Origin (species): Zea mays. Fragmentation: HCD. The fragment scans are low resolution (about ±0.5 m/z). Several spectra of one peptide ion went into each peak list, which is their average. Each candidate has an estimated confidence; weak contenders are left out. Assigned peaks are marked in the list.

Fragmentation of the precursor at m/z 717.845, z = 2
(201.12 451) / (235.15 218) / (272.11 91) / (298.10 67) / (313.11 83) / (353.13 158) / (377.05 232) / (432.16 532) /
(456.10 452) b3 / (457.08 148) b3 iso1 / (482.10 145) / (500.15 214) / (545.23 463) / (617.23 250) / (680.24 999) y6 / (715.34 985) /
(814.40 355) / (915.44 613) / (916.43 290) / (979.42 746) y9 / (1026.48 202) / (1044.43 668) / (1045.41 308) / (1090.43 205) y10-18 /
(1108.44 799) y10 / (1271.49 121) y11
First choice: YYETVVALM[+15.9949]SDK, fairly high, 90%
Mods: oxidation on M9
Formula: C64H99N13O22S
Calculated monoisotopic mass: 1433.6748 Da
Intensity explained: 35%
Cleavages seen: 4 of 11